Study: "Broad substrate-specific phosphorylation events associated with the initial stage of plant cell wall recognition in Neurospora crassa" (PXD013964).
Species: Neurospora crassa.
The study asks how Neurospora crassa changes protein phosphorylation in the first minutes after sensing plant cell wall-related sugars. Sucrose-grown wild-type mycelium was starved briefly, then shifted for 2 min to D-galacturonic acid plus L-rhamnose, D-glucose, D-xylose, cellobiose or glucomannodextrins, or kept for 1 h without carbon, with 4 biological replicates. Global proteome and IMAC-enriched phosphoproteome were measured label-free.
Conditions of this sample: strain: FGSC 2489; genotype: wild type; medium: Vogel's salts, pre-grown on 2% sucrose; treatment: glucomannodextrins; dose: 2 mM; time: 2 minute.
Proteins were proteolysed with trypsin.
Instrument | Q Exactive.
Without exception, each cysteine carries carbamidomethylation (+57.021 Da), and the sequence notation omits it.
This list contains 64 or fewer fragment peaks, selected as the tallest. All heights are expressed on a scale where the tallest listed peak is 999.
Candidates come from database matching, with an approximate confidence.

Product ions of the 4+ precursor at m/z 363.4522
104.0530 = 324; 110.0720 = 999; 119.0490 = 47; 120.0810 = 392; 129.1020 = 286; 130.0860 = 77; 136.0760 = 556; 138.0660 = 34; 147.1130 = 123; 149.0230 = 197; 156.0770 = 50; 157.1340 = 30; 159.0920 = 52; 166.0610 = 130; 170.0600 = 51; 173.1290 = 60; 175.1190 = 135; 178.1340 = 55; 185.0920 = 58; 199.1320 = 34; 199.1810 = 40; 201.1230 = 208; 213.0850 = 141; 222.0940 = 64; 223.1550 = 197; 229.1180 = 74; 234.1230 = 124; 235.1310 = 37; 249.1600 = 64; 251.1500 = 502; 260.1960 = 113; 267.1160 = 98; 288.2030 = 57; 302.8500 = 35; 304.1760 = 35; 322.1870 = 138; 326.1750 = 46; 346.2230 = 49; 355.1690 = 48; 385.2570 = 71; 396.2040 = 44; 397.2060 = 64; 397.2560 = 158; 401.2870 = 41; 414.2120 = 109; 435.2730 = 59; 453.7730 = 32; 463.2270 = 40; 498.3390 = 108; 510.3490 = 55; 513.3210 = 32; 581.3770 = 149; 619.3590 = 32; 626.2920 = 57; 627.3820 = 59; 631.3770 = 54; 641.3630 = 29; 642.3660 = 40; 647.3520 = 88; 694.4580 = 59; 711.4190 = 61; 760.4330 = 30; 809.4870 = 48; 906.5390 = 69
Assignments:
mz,ion
147.1130,y1
260.1960,y2
397.2560,y3
199.1320,y3^2
581.3770,y5
694.4580,y6
809.4870,y7
906.5390,y8
453.7730,y8^2
302.8500,y8^3
129.1020,y1-H2O
130.0860,y1-NH3
267.1160,a2
322.1870,int ALH
397.2060,int PDIA
414.2120,int YLH
435.2730,int IALH
463.2270,int LHPD
647.3520,int PDIALH
104.0530,immonium M
110.0720,immonium H
136.0760,immonium Y
Best candidate: MYLHPDIALHLK
Match confidence: very strong
Lower-ranked matches: none close
Elemental formula: C68H107N17O16S
Error: -0.4 ppm
Share of listed intensity explained: 50%
Protein: Cullin-1 (cul-1, V5IP38)
Protein's organism: Neurospora crassa
Neutral mass: 1449.780 Da
Residues the ladder does not order: M1-H4, A8-L9